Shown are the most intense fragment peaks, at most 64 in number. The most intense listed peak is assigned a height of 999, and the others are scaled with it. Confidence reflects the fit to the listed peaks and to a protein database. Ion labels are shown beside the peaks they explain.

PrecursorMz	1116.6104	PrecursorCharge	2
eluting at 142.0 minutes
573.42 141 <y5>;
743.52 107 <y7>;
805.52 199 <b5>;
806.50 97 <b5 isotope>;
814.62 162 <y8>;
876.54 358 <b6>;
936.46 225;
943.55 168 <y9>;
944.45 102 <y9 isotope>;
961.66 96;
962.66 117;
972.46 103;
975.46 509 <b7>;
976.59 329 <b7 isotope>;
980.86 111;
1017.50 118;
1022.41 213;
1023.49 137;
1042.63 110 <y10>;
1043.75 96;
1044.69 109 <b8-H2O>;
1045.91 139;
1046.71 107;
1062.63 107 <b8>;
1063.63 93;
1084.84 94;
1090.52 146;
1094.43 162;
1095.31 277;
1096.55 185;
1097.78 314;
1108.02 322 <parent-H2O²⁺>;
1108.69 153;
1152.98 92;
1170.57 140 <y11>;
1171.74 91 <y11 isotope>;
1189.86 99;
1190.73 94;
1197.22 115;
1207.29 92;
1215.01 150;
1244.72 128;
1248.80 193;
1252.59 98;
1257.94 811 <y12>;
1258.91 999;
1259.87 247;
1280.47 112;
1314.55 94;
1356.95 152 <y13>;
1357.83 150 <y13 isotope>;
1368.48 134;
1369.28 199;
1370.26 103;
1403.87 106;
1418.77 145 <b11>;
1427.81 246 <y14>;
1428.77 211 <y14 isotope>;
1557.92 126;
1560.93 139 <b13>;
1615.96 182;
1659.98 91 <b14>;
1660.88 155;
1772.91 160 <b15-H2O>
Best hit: [+304.2071]-GVNTEAVSQVEAAVMAVPR (0.99)
Modified residues: a TMTpro tag on the N-terminus; Monoisotopic mass: 2231.1905 Da; Precursor error: +7.1 ppm; Cleavages seen: 10 of 18; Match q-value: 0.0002; Observed mass: 2231.206 Da

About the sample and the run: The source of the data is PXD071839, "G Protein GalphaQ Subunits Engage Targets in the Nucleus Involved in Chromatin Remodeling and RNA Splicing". The sample derives from Homo sapiens. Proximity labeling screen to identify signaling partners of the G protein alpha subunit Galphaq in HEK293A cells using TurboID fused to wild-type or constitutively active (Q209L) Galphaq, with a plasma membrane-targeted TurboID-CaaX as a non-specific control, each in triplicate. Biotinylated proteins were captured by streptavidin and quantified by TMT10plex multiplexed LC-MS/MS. Sample conditions: strain: HEK293A; material: cells; extract: streptavidin pulldown of biotinylated proteins; multiplexed conditions: Galphaq(Q209L)-TurboID, Galphaq(wild type)-TurboID, TurboID-CaaX control. The sample was digested using trypsin. For these measurements the instrument was Orbitrap Fusion and fragmentation was done by CID. MS2 resolution: low (0.5 m/z tolerance).